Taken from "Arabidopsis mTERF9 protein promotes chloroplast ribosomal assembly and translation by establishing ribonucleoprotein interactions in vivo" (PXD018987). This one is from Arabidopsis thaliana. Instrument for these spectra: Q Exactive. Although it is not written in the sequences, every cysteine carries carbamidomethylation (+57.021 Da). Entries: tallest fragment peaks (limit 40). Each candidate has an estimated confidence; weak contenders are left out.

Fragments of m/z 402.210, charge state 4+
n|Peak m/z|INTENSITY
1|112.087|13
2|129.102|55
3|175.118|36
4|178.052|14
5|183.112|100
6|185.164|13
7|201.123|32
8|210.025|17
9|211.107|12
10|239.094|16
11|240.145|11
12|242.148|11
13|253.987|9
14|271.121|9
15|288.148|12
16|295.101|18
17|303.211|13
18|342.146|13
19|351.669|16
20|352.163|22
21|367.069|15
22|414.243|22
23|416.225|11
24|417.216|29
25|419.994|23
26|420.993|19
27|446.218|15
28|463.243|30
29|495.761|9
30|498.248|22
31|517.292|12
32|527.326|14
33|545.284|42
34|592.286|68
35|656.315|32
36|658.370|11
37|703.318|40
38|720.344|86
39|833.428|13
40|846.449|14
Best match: EVMRTGVIQECKR
Match probability: 0.99
Mods: only the fixed ones; Theoretical neutral mass: 1604.8127 Da; Intensity explained: 57%; Neutral mass: 1604.811 Da
Peak assignments: imm(R-NH3) = 112.087 | y1 = 175.118 | a2 = 201.123 | b2-H2O = 211.107 | internal IQ = 242.148 | internal MR = 288.148 | y2 = 303.211 | b3-H2O = 342.146 | y5-H2O++ = 351.669 | y5-NH3++ = 352.163 | internal RTGV = 414.243 | y10+++ = 416.225 | y6++ = 417.216 | y3-NH3 = 446.218 | y3 = 463.243 | b4-H2O = 498.248 | y4 = 592.286 | b6-H2O = 656.315 | y5-NH3 = 703.318 | y5 = 720.344 | y6 = 833.428